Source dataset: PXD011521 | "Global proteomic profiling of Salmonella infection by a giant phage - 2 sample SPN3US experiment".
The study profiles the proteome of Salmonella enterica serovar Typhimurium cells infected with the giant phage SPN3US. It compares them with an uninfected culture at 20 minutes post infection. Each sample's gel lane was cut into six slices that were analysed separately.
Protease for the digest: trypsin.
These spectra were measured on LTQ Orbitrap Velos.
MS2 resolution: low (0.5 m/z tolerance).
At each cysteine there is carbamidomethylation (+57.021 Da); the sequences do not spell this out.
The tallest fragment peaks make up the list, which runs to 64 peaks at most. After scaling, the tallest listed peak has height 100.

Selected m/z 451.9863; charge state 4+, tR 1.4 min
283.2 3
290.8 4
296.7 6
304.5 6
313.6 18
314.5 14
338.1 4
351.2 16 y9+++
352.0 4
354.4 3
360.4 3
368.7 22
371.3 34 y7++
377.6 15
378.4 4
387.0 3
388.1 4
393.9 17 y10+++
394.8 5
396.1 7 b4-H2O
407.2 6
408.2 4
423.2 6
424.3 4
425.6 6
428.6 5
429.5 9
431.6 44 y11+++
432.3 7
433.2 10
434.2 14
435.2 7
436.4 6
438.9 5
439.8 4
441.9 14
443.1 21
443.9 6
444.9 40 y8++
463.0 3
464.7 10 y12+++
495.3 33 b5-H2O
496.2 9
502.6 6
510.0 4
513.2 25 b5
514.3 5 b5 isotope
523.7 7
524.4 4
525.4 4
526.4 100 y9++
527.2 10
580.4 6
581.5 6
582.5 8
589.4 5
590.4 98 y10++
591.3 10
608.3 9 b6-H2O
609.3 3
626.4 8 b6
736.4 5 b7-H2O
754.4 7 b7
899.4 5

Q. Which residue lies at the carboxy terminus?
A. R, arginine.

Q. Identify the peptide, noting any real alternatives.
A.
  EGLNVLQYFISTHGAR (confidence 99%)

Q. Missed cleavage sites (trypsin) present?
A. Missed sites: 0.

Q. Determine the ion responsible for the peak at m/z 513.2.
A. m/z 513.2 is due to b5, that is, the first 5 residues (EGLNV), charge 1+.